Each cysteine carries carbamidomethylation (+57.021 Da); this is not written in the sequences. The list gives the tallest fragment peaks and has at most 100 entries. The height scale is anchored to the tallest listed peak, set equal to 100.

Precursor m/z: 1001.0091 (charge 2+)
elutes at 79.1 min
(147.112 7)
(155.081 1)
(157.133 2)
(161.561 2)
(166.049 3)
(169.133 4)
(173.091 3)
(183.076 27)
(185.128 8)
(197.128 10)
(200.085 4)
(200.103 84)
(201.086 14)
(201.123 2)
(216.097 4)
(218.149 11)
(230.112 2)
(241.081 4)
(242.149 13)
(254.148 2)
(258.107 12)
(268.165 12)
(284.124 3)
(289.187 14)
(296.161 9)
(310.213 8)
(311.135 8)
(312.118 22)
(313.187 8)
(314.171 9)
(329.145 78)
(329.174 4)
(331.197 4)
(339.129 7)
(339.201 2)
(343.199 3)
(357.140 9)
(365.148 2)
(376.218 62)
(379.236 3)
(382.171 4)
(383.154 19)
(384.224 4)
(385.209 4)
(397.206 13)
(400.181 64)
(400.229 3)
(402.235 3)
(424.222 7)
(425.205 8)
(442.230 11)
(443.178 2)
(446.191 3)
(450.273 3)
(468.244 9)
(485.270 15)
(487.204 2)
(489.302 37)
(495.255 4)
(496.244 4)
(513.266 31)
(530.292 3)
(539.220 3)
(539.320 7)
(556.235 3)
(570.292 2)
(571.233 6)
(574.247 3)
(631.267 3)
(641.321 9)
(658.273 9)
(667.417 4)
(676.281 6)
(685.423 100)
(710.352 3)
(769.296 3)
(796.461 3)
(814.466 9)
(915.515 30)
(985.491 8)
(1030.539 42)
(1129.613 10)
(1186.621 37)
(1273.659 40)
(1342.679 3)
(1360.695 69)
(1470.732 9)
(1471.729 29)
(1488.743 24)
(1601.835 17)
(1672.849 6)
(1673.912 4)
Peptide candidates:
  AQEALQSSGVDTEPVISAAK - almost certain
Modified residues: none | Elemental formula: C84H141N23O33 | Error: -1.3 ppm | Share of listed intensity explained: 86% | Backbone bonds with an ion: 17 of 19 | Observed mass: 2000.004 Da | Stretches of unproven order: A1-Q2, P14-V15
Peak labels: 147.112 (y1); 218.149 (y2); 289.187 (y3); 376.218 (y4); 489.302 (y5); 685.423 (y7); 814.466 (y8); 915.515 (y9); 1030.539 (y10); 1129.613 (y11); 1186.621 (y12); 1273.659 (y13); 1360.695 (y14); 1488.743 (y15); 1601.835 (y16); 200.103 (b2); 329.145 (b3); 400.181 (b4); 513.266 (b5); 641.321 (b6); 201.123 (y2-NH3); 667.417 (y7-H2O); 796.461 (y8-H2O); 1342.679 (y14-H2O); 1470.732 (y15-H2O); 1471.729 (y15-NH3); 183.076 (b2-NH3); 311.135 (b3-H2O); 312.118 (b3-NH3); 382.171 (b4-H2O); 383.154 (b4-NH3); 495.255 (b5-H2O); 496.244 (b5-NH3); 710.352 (b7-H2O); 485.270 (a5); 157.133 (internal AL-CO); 169.133 (internal PV-CO); 173.091 (internal EA-CO); 185.128 (internal AL); 197.128 (internal PV); 201.086 (internal EA); 216.097 (internal QS); 230.112 (internal SAA); 242.149 (internal LQ); 258.107 (internal QE); 296.161 (internal EAL-H2O); 310.213 (internal PVI); 313.187 (internal ALQ); 314.171 (internal EAL); 343.199 (internal ISAA); 442.230 (internal QEAL); 443.178 (internal DTEP); 539.320 (internal PVISAA)

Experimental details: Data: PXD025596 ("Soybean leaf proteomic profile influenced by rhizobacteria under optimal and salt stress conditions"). Species: Glycine max. Proteolysis: trypsin. Acquired on Q Exactive HF.